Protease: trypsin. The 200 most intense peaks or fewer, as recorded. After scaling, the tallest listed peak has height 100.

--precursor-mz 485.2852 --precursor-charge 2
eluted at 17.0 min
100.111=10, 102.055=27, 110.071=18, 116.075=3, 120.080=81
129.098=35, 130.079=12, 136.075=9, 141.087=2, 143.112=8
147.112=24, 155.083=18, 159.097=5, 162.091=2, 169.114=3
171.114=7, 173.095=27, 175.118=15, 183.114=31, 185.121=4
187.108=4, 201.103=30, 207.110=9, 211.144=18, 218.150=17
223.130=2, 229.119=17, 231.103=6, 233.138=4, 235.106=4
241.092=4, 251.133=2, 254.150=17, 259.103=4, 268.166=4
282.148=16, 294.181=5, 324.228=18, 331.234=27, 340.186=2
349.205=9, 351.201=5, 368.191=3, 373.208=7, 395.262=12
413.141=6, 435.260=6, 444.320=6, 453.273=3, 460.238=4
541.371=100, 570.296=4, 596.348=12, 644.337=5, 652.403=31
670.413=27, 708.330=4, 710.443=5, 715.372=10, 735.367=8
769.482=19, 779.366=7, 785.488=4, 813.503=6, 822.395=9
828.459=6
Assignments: a1 (102.055) | y1 (147.112) | a2 (173.095) | y2 (218.150) | b3-18 (282.148) | internal PIL (324.228) | y3 (331.234) | internal EPI (340.186) | internal PILA (395.262) | y4 (444.320) | internal EPIL (453.273) | y5 (541.371) | y6-18 (652.403) | y6 (670.413) | y7 (769.482)
Candidate peptides:
#1 EAVEPILAK - 99%
Calculated monoisotopic mass: 968.5542 Da
Share of listed intensity explained: 41%
Precursor neutral mass: 968.556 Da
Residues the ladder does not order: E1-A2